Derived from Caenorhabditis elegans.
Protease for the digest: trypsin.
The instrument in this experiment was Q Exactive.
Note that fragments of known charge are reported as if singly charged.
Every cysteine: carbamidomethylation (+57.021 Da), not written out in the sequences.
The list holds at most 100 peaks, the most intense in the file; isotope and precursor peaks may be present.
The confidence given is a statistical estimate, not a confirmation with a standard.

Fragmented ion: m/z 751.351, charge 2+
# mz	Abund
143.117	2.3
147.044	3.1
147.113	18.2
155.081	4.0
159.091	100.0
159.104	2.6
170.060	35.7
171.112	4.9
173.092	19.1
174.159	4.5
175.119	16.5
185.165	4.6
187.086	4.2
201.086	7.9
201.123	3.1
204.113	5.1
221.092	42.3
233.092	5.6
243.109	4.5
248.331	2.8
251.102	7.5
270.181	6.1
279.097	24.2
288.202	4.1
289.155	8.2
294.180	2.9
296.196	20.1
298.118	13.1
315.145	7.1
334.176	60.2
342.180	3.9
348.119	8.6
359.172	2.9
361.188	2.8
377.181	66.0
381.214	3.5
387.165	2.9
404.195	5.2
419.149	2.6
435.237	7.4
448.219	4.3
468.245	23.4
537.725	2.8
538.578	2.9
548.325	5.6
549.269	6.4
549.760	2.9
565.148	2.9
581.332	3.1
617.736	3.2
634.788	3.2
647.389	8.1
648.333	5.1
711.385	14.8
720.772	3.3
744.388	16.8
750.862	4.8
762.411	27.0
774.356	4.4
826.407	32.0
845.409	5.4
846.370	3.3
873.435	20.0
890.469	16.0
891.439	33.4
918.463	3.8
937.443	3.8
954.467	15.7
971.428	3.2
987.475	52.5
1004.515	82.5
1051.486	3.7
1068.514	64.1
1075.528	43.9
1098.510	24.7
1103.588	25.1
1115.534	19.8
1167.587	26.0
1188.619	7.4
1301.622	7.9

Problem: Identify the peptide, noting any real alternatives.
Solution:
1. AEWQNEYLSSFK: 99%

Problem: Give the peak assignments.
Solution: 147.113 (y1) | 159.091 (W immonium) | 173.092 (a2) | 201.086 (b2) | 294.180 (y2) | 359.172 (a3) | 381.214 (y3) | 387.165 (b3) | 468.245 (y4) | 549.269 (y9-H2O 2+) | 549.760 (y9-NH3 2+) | 581.332 (y5) | 744.388 (y6) | 873.435 (y7) | 987.475 (y8) | 1098.510 (y9-NH3) | 1115.534 (y9) | 1301.622 (y10)

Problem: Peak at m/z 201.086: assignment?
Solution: mz=201.086; ion=b2; description=the first 2 residues (AE), charge 1+

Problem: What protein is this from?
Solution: Protein let-418 (let-418, G5EBZ4), residues 1155 to 1166.

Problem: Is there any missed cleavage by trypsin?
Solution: There are none.